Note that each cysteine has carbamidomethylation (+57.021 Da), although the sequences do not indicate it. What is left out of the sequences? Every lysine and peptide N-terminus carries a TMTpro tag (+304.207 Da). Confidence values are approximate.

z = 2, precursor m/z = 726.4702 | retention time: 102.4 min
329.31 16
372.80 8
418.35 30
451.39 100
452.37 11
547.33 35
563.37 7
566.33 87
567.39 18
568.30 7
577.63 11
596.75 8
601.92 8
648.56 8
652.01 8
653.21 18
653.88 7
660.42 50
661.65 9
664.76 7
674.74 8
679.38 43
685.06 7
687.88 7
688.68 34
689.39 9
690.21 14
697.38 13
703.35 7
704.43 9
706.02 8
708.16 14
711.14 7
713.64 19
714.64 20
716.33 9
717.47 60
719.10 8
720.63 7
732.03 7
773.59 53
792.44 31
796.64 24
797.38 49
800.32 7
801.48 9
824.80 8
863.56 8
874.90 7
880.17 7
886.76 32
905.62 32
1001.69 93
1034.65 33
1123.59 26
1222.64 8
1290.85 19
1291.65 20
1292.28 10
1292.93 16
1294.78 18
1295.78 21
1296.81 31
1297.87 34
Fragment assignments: 451.39 [y1], 566.33 [y2], 679.38 [y3], 792.44 [y4], 905.62 [y5], 1034.65 [y6], 418.35 [b1], 547.33 [b2], 660.42 [b3], 773.59 [b4], 1001.69 [b6], 717.47 [p-H2O²⁺], 452.37 [y1 iso1], 567.39 [y2 iso1]
Top hit: LELLIDK (prob. 0.99)
Elemental formula: C55[13C]14H120N10[15N]4O18 | Calculated mass: 1450.9256 Da | Precursor error: +0.2 ppm | Share of listed intensity explained: 50% | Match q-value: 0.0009 | Taxon: Homo sapiens | Order not shown by the fragments: none

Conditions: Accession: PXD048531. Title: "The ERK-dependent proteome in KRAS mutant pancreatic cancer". The biological source of the sample is Homo sapiens. Recorded for this sample: material: cultured cells; health: pancreatic ductal adenocarcinoma (KRAS mutant); extract: total peptides (global proteome); multiplexed conditions: SCH772984 1 uM vs vehicle (DMSO), 1 h and 24 h; fraction: 15. The protease used was trypsin. These are CID spectra acquired on Orbitrap Fusion Lumos. Fragment masses are of low resolution, good to about 0.5 m/z.